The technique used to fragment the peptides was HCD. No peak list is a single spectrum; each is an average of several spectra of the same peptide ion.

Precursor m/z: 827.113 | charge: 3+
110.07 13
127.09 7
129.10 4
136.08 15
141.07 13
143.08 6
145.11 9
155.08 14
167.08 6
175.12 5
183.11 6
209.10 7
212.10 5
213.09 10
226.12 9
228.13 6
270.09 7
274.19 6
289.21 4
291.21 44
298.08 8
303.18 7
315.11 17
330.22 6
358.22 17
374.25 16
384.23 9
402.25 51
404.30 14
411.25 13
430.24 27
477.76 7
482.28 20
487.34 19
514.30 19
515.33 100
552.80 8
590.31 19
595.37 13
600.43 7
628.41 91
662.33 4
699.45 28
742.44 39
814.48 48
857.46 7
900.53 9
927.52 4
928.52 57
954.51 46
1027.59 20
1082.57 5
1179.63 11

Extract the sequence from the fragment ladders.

The precursor sits at m/z 827.113 with charge 3+, so the neutral mass is 2478.317 Da.

We read the y series from the C-terminus, starting from water plus a proton (19.018):
y1 175.12: +156.10 = R
y2 274.19: +99.07 = V
y3 411.25: +137.06 = H
y4 482.28: +71.03 = A
y5 595.37: +113.09 = L/I
y6 742.44: +147.07 = F
y7 857.46: +115.02 = D
y8 954.51: +97.05 = P
y ion 1082.57: +128.06 = perhaps Q, or A + G (order unknown)
y ion 1179.63: +97.06 = P
What remains between the final y ion and the whole peptide (MH+)? 1299.69 = an open gap

The b-ion series, read from the N-terminus, with a start of 1.007 (one proton):
b2 303.18: +302.17 = perhaps A + S, or G + T, after taking off the terminal +144.10 (order unknown)
b3 402.25: +99.07 = V
b4 515.33: +113.08 = L/I
b5 628.41: +113.08 = L/I
b6 699.45: +71.04 = A
b7 814.48: +115.03 = D
b8 928.52: +114.04 = N
b9 1027.59: +99.07 = V

From b 1027.59, y 1179.63 and the neutral mass: 273.11 = perhaps S + W (order unknown)

Reading, N- to C-terminus: (302.17 Da)VLLADNV(273.11 Da)P(128.06 Da)PDFLAHVR (unresolved stretches are given as masses). Each L may be isoleucine.

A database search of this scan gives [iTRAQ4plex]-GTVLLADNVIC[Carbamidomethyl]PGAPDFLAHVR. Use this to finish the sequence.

[iTRAQ4plex]-GT accounts for the 302.17 gap (calc. 302.171).
IC[Carbamidomethyl] accounts for the 273.11 gap (calc. 273.115).
GA accounts for the 128.06 gap (calc. 128.059).
The whole peptide comes to 2478.317 Da, against 2478.317 measured.

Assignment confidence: 0.99
Peak labels:
mz,ion
175.12,y1 +R
274.19,y2 +V
411.25,y3 +H
482.28,y4 +A
595.37,y5 +L
742.44,y6 +F
857.46,y7 +D
954.51,y8 +P
477.76,y8(2+)
1082.57,y10 +GA
1179.63,y11 +P
590.31,y11(2+)
303.18,b2 +[iTRAQ4plex]-GT
402.25,b3 +V
515.33,b4 +L
628.41,b5 +L
699.45,b6 +A
814.48,b7 +D
928.52,b8 +N
1027.59,b9 +V
384.23,b3-H2O
374.25,a3
487.34,a4
600.43,a5
900.53,a8
127.09,PG-CO internal
155.08,PG internal
209.10,AH internal
213.09,PD internal
226.12,PGA internal
315.11,C[Carbamidomethyl]PG internal
110.07,imm(H)
145.11,tag ion